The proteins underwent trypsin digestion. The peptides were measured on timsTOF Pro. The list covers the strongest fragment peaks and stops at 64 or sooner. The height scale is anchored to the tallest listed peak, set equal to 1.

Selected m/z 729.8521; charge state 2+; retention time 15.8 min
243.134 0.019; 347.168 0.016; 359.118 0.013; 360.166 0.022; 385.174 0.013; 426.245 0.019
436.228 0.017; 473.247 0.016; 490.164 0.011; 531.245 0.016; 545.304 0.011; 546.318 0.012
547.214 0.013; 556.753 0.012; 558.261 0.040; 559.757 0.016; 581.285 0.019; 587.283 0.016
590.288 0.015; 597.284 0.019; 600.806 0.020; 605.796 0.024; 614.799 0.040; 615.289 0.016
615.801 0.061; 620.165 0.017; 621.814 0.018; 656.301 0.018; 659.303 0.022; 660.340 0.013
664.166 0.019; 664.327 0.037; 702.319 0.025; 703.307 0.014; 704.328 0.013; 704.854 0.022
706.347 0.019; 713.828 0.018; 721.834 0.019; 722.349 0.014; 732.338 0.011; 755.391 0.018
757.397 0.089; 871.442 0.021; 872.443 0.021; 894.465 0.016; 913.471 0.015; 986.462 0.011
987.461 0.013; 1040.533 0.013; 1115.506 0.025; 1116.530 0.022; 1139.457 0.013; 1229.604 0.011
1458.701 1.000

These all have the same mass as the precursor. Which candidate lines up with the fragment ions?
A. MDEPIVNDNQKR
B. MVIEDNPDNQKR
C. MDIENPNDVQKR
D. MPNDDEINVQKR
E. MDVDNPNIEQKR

Answer: B, MVIEDNPDNQKR. Looking at matched b and y ions, we get 2 for A, 11 for B, 2 for C, 2 for D and 1 for E.

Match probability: 99%
Fragment matches:
m/z 436.228: y7^2+
m/z 473.247: b4
m/z 558.261: y9^2+
m/z 605.796: y10-H2O^2+
m/z 614.799: y10^2+
m/z 660.340: y5
m/z 664.327: y11^2+
m/z 702.319: b6
m/z 757.397: y6
m/z 871.442: y7
m/z 872.443: y7 iso1
m/z 986.462: y8
m/z 987.461: y8 iso1
m/z 1115.506: y9
m/z 1139.457: b10-NH3
m/z 1458.701: prec